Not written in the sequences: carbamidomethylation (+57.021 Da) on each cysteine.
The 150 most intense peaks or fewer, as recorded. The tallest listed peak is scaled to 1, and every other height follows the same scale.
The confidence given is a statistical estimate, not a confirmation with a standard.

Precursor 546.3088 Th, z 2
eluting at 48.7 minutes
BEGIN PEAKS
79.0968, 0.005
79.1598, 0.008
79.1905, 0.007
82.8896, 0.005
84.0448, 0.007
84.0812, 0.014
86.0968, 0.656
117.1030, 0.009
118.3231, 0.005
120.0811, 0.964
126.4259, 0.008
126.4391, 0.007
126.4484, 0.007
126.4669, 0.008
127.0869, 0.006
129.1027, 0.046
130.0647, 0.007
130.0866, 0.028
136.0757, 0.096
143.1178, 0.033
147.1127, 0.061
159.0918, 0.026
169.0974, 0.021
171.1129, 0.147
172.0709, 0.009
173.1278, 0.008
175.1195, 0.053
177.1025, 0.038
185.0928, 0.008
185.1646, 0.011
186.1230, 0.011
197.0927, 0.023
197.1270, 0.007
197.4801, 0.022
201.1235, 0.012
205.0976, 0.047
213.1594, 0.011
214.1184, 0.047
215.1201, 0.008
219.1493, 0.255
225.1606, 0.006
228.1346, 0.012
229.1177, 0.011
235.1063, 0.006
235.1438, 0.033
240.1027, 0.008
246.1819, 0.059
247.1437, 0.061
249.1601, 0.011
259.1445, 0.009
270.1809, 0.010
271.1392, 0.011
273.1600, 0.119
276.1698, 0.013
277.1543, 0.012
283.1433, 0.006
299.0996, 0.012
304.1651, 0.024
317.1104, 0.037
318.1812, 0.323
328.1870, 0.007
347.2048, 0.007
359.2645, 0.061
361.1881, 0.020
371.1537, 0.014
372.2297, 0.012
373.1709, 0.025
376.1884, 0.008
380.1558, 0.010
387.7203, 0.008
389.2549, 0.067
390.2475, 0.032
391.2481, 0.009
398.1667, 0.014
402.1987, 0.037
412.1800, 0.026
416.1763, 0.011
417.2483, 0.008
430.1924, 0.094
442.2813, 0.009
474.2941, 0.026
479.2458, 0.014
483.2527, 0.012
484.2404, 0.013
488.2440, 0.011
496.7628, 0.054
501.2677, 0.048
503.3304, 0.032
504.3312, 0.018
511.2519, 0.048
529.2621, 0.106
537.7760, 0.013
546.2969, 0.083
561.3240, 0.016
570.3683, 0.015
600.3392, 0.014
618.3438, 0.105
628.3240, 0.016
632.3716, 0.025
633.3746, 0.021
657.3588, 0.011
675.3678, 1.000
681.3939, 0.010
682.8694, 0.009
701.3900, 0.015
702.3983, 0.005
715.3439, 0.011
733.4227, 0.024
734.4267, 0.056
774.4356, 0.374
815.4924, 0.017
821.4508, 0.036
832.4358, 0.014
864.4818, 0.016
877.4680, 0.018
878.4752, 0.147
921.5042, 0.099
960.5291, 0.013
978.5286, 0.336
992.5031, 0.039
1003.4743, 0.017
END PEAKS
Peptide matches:
1. IGFVGGSDLVK | 99%
PTMs: none; Formula: C50H82N12O15; Theoretical neutral mass: 1090.6023 Da; Error: +0.7 ppm; Bonds covered: 10 of 10; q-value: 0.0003; Organism: Sordaria macrospora; Measured neutral mass: 1090.603 Da; Specificity: one end was not made by the enzyme; Order not fixed by the main ion series: none
Fragment ions: 675.3678 (y7), 120.0811 (imm. F), 86.0968 (imm. L/I), 774.4356 (y8), 978.5286 (y10), 318.1812 (b3), 219.1493 (int(FV-CO)), 171.1129 (b2), 618.3438 (y6), 921.5042 (y9), 389.2549 (a4), 147.1127 (y1), 247.1437 (int(FV)), 359.2645 (y3), 246.1819 (y2), 214.1184 (int(VGG)), 205.0976 (int(GF)), 129.1027 (y1-H2O), 177.1025 (int(GF-CO)), 317.1104 (int(GGSD)), 143.1178 (a2), 130.0866 (y1-NH3), 474.2941 (y4), 373.1709 (int(GSDL)), 304.1651 (int(GFV)), 361.1881 (int(GFVG)), 561.3240 (y5), 600.3392 (y6-H2O), 84.0812 (imm. K-NH3), 201.1235 (int(DL-CO)), 185.1646 (int(LV-CO)), 213.1594 (int(LV)), 229.1177 (int(DL)), 715.3439 (b8-H2O), 657.3588 (y7-H2O), 387.7203 (y8++), 417.2483 (b4), 215.1201 (int(VGG) isotope), 328.1870 (int(DLV))

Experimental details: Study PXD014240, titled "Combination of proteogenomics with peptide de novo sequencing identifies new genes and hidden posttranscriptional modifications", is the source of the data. This one is from Sordaria macrospora. Recorded for this sample: strain: R19027 (wild type); genotype: wild type; genome: PRJNA391581; material: mycelium; time: 7 days; medium: BMM liquid medium; method: trypsin digestion, pH 8. The digest was prepared with trypsin.